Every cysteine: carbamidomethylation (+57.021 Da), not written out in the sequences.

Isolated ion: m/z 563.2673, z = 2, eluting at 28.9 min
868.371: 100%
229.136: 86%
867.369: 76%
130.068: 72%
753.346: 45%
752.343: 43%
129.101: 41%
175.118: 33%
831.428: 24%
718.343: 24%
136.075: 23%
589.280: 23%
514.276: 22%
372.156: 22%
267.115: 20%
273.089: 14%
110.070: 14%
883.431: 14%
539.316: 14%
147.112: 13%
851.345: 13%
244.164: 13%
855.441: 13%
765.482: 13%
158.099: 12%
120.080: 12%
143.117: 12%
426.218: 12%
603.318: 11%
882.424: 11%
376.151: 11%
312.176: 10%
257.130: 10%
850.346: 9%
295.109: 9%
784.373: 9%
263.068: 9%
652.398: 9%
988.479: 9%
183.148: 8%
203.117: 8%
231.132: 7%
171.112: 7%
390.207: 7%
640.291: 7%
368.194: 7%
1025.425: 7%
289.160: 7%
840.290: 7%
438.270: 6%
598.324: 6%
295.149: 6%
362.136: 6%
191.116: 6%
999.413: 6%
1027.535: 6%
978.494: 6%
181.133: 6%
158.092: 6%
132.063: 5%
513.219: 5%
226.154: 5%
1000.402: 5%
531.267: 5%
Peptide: M(ox)FLDNVTNR
Confidence: highly likely
Mods: oxidation on M1; Molecular formula: C47H76N14O16S; Theoretical neutral mass: 1124.5284 Da; Mass error: -7.5 ppm; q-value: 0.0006; Protein: Probable ATP-binding protein YbiT (Fjoh_1860, A5FIR9); Residues: 221-229; Taxon: Flavobacterium johnsoniae
Fragment matches: 120.080 Imm-F | 158.092 y1-17 | 175.118 y1 | 267.115 a2 | 289.160 y2 | 295.109 b2 | 390.207 y3 | 531.267 p-64^2 | 603.318 y5 | 718.343 y6 | 831.428 y7 | 978.494 y8

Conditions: The origin of the sample is Flavobacterium johnsoniae UW101. Protein digestion was performed with trypsin. The instrument in this experiment was Orbitrap Fusion Lumos.